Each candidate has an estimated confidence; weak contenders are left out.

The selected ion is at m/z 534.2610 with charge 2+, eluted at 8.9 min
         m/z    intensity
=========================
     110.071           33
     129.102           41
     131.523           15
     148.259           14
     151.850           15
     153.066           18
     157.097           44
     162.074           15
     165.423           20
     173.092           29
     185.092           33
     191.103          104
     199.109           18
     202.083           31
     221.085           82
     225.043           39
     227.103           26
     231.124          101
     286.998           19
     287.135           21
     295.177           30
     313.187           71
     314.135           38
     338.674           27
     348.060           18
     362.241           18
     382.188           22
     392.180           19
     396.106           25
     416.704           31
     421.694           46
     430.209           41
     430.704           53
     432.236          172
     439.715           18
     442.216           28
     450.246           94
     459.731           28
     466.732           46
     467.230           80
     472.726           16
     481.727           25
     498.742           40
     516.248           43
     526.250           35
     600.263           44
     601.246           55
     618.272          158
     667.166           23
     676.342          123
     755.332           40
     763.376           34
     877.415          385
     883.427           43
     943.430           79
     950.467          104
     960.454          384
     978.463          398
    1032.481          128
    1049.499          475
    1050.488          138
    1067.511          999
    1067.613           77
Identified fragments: 191.103 [y2 +TA] | 392.180 [y4 +SN] | 618.272 [y6 +PE] | 755.332 [y7 +H] | 883.427 [y8 +K] | 442.216 [y8^2+] | 185.092 [b2 +SP] | 313.187 [b3 +K] | 450.246 [b4 +H] | 676.342 [b6 +PE] | 338.674 [b6^2+] | 763.376 [b7 +S] | 382.188 [b7^2+] | 877.415 [b8 +N] | 978.463 [b9 +T] | 173.092 [y2-18] | 287.135 [y3-18] | 600.263 [y6-18] | 601.246 [y6-17] | 295.177 [b3-18] | 432.236 [b4-18] | 430.209 [b8-18^2+] | 960.454 [b9-18] | 157.097 [a2] | 950.467 [a9] | 1067.511 [parent] | 199.109 [internal PE-28] | 202.083 [internal SN] | 227.103 [internal PE] | 314.135 [internal PES] | 110.071 [H immonium]
Candidates: {"SPKHPESNTA": "99%"}
Modifications: none; Calculated mass: 1066.5043 Da; Error: +2.9 ppm; Explained intensity: 67%; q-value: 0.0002; Measured neutral mass: 1066.507 Da

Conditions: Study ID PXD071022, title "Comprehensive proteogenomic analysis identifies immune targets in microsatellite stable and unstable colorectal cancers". The sample comes from Homo sapiens. Conditions of this sample: material: primary tumor tissue (colon); clinical group: colorectal adenocarcinoma; extract: HLA class I peptides (W6/32 immunoprecipitation). There was no protease digestion in this experiment. What were the spectra measured on? Orbitrap Ascend.